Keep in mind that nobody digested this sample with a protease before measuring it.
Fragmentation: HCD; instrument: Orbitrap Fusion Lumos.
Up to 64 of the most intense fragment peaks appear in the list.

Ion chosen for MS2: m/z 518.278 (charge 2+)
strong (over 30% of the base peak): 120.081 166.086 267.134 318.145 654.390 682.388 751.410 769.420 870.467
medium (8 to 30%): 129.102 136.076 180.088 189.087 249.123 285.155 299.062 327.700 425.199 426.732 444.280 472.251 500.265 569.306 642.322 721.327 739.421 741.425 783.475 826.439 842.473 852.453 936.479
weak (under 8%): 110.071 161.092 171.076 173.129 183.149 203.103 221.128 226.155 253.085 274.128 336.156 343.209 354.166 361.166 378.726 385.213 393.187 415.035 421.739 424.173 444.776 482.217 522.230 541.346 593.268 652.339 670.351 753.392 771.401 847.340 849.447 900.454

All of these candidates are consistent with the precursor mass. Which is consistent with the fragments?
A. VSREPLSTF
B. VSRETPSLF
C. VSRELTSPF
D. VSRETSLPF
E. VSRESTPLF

Candidate A: VSREPLSTF. Totals of matched b and y ions: 13 for A, 7 for B, 6 for C, 6 for D and 6 for E.

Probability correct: 0.99
Peaks accounted for: 120.081: imm F, 161.092: int. ST-CO, 166.086: y1+, 171.076: int. ST-H2O, 189.087: int. ST, 249.123: y2-H2O+, 267.134: y2+, 285.155: b5++, 336.156: y3-H2O+, 343.209: b3+, 354.166: y3+, 385.213: b7++, 426.732: b8-H2O++, 472.251: b4+, 569.306: b5+, 654.390: a6+, 682.388: b6+, 741.425: a7+, 751.410: b7-H2O+, 769.420: b7+, 842.473: a8+, 849.447: y7+, 852.453: b8-H2O+, 870.467: b8+, 936.479: y8+